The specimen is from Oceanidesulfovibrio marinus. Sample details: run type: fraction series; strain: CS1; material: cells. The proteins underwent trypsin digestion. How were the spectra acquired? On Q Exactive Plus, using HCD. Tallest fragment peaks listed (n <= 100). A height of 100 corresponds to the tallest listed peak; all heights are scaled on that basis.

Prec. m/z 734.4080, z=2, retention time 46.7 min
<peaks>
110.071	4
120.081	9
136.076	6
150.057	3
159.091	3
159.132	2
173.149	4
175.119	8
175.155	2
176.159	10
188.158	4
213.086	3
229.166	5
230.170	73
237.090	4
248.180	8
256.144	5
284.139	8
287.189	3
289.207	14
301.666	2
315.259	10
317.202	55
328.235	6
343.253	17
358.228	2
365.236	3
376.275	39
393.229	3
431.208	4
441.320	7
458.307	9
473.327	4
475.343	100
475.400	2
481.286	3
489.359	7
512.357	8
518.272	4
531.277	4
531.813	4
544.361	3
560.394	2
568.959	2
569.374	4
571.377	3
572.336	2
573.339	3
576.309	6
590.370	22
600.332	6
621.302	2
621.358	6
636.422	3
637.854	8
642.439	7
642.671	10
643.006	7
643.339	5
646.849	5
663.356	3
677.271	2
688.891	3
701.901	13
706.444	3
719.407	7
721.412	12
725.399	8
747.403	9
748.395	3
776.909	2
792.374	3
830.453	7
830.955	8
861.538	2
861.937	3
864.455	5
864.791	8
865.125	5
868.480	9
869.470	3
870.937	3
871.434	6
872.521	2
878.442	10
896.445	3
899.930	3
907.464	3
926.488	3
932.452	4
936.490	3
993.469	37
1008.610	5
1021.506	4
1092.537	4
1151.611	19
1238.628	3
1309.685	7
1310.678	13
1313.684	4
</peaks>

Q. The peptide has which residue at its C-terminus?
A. K (lysine).

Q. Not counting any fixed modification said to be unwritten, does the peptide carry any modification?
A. Yes, the peptide bears a TMT 6/10/11-plex tag on the N-terminus, deamidation on N6 and a TMT 6/10/11-plex tag on K8.

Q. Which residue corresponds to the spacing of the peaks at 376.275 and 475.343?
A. The difference is 99.068, which corresponds to valine (V), residue mass 99.068.

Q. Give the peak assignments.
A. 376.275 is y1 +K(tmt), 475.343 is y2 +V, 590.370 is y3 +N(deam), 721.412 is y4 +M, 868.480 is y5 +F, 1151.611 is y7 +PW, 576.309 is y7^2, 317.202 is b1 +(tmt)-S, 600.332 is b3 +PW, 747.403 is b4 +F, 878.442 is b5 +M, 993.469 is b6 +N(deam), 1092.537 is b7 +V, 573.339 is y3-NH3, 289.207 is a1, 572.336 is a3, 719.407 is a4, 725.399 is prec-H2O^2, 256.144 is int PW-CO, 284.139 is int PW, 431.208 is int PWF, 677.271 is int PWFMN(deam), 120.081 is imm F, 159.091 is imm W, 230.170 is intact tag

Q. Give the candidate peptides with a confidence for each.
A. (tmt)-SPWFMN(deam)VK(tmt)
Estimated confidence: 99%
Not ruled out: nothing close

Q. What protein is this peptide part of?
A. 2Fe-2S iron-sulfur cluster binding domain-containing protein (E8L03_11880, A0ABX6NH41), residues 461 to 468; it is shared, with other genes numbering 1.